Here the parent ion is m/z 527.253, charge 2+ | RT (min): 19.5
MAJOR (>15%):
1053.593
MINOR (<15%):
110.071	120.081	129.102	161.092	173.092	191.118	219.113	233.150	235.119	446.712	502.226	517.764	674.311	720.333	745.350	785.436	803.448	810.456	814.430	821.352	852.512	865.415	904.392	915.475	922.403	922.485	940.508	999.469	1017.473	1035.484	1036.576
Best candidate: STSGHVDHTL, 90%
PTMs: none
Explained intensity: 13%
Bonds covered: 3 of 9
Protein match: BLOC-2 complex member HPS5 (HPS5, Q9UPZ3)
Position in protein: 756-765
Neutral mass: 1052.491 Da
Stretches of unproven order: S1-T2, S3-H8
Annotated peaks: 233.150 [y2], 865.415 [y8], 821.352 [b8], 922.403 [b9], 904.392 [b9-H2O], 161.092 [a2], 110.071 [H immonium]

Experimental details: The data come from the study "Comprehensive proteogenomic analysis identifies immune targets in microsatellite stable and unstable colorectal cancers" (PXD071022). Source organism: Homo sapiens. Sample conditions: material: primary tumor tissue (colon); clinical group: colorectal adenocarcinoma; extract: HLA class I peptides (W6/32 immunoprecipitation). The peptides were analyzed without enzymatic digestion. These spectra were measured on Orbitrap Ascend.